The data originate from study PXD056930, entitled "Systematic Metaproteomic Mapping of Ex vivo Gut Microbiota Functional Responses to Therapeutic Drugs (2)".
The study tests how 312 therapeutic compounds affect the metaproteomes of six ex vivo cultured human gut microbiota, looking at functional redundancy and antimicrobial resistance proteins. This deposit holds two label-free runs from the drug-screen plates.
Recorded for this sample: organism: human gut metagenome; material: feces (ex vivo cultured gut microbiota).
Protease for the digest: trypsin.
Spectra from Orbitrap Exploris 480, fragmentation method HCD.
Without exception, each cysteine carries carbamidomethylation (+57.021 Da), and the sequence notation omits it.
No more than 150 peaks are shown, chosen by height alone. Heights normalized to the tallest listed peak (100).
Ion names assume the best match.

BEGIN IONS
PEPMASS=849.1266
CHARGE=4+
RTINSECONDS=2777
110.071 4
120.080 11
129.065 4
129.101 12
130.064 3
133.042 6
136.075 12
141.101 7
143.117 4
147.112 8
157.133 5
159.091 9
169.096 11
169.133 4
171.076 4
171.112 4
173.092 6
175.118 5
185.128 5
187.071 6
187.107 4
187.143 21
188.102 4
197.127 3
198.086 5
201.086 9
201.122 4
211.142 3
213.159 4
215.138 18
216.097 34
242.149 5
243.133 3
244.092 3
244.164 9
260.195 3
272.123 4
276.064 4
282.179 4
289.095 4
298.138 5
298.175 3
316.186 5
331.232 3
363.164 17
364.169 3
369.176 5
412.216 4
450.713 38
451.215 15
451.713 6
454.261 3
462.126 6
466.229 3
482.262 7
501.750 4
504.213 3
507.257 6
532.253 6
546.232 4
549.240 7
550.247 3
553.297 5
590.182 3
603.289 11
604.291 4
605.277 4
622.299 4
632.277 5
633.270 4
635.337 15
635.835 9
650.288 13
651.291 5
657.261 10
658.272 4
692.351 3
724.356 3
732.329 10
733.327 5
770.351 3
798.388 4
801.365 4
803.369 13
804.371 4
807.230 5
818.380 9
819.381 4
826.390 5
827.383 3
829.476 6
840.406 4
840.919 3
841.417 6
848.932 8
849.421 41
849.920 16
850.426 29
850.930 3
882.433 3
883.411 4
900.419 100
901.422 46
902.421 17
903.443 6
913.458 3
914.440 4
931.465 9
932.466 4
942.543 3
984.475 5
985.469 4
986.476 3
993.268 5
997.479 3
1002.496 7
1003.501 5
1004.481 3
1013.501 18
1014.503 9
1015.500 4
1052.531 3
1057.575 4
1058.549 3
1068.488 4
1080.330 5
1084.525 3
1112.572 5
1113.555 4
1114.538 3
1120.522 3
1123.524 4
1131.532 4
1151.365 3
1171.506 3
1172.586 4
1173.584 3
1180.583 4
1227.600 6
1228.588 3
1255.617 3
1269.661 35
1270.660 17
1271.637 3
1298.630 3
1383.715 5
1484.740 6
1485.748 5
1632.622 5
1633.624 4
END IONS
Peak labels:
y1	147.112
y2	244.164
y4	532.253
y5	603.289
y6	732.329
y7	803.369
y8	900.419
y8^2	450.713
y9	1013.501
y9^2	507.257
y10	1112.572
y11	1227.600
y12	1298.630
b2	216.097
b3	363.164
b4	549.240
b5	650.288
b7	818.380
b8	931.465
b9	1002.496
b10	1131.532
y1-H2O	129.101
b2-H2O	198.086
b5-H2O	632.277
b5-NH3	633.270
b8-H2O	913.458
b8-NH3	914.440
a2	188.102
a5	622.299
int(PA-CO)	141.101
int(AL-CO)	157.133
int(PA)	169.096
int(AE-CO)	173.092
int(AL)	185.128
int(GE)	187.071
int(AE)	201.086
int(LP)	211.142
int(VL)	213.159
int(GEG)	244.092
int(AEA)	272.123
int(CD)	276.064
int(PAL)	282.179
int(CQ)	289.095
int(PAE)	298.138
int(PAEA)	369.176
int(CDAD)	462.126
int(PALAE)	482.262
int(PALAEA)	553.297
int(PAEACQ)	657.261
immonium F	120.080
immonium C(cam)	133.042
immonium W	159.091
b3 isotope	364.169
y8^2 isotope	451.215
y8^2 2nd isotope	451.713
b4 isotope	550.247
y5 isotope	604.291
b5 isotope	651.291
y6 isotope	733.327
y7 isotope	804.371
b7 isotope	819.381
y8 isotope	901.422
y8 2nd isotope	902.421
b8 isotope	932.466
b9 isotope	1003.501
y9 isotope	1014.503
y9 2nd isotope	1015.500
Suggested sequence: TNFWTPALAEASGEGCQCDADVLPAEACQPK (0.99)
PTMs: only the fixed ones
Chemical formula: C143H217N39O51S3
Calculated mass: 3392.4748 Da
Precursor error: +0.7 ppm
Precursor neutral mass: 3392.477 Da
Residues the ladder does not order: T1-N2, P6-A7, A11-D19, C28-Q29